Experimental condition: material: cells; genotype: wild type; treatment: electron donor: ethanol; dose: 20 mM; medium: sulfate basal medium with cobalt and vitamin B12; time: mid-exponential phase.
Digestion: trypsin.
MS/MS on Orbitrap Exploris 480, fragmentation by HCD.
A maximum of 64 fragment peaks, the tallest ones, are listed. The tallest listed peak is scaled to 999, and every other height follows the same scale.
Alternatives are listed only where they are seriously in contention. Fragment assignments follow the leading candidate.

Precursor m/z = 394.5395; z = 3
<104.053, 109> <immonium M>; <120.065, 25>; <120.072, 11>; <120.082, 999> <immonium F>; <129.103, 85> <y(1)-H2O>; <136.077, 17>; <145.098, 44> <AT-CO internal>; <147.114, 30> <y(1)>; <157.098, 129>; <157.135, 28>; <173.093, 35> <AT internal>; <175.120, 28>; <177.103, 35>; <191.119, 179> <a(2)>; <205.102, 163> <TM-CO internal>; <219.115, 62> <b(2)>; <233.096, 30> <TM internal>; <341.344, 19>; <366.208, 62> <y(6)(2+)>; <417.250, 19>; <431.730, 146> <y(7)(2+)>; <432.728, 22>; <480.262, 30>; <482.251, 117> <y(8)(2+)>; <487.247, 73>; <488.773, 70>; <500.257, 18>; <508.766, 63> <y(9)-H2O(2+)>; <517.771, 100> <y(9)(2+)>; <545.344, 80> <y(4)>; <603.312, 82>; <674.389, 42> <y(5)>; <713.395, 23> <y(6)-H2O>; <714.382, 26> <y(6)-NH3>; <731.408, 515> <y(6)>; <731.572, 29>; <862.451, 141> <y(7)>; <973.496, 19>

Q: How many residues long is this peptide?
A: A total of 10 residues.

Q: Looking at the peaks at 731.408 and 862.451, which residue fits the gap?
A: Gap of 131.043 observed, consistent with residue mass 131.040 for methionine (M).

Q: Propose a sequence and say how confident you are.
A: FATMGELREK
ID confidence: 99%